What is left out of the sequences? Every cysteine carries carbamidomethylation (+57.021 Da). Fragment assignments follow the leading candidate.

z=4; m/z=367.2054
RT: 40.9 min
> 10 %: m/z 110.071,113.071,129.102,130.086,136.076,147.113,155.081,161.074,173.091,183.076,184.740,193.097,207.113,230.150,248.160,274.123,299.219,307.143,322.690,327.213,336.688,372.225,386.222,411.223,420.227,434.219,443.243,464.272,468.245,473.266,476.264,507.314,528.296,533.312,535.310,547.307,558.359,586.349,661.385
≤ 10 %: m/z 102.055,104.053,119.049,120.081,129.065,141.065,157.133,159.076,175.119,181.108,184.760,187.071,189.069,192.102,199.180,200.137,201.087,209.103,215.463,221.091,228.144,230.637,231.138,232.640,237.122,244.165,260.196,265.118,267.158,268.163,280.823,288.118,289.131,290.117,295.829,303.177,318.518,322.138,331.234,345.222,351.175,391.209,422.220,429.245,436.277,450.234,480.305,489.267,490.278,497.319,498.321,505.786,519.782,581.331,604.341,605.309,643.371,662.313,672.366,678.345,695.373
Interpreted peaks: 110.071 is imm H, 129.102 is y_1-H2O, 130.086 is y_1-NH3, 136.076 is imm Y, 147.113 is y_1, 181.108 is int. HA-CO, 193.097 is int. GY-CO, 209.103 is int. HA, 221.091 is int. GY, 228.144 is b_2, 230.150 is y_2-H2O, 232.640 is b_4^2+, 237.122 is int. YT-CO, 248.160 is y_2, 265.118 is int. YT, 295.829 is b_8^3+, 299.219 is a_3, 322.138 is int. GYT, 327.213 is b_3, 336.688 is b_6^2+, 351.175 is int. HVN, 386.222 is b_7^2+, 411.223 is y_3, 436.277 is a_4, 443.243 is b_8^2+, 450.234 is y_4-H2O, 464.272 is b_4, 468.245 is y_4, 507.314 is a_5, 519.782 is b_10-NH3^2+, 528.296 is b_10^2+, 535.310 is b_5, 581.331 is y_5, 672.366 is b_6, 678.345 is y_6-NH3, 695.373 is y_6
Proposed sequence: RAVHAHVNLGYTK (confident)
PTMs: none
Elemental formula: C65H104N22O17
Intensity explained: 53%
Cleavages seen: 11 of 12
From protein: Protein NipSnap homolog 3A (NIPSNAP3A, Q9UFN0)
Residues: 167-179
Residues the ladder does not order: R1-A2

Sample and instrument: Organism(s): Homo sapiens. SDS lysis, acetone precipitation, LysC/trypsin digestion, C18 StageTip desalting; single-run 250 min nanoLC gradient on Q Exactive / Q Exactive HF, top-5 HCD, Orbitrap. Recorded for this sample: material: high-grade serous ovarian tumour tissue; clinical group: high-grade serous ovarian cancer. The digesting enzyme was trypsin. The fragments were produced by HCD.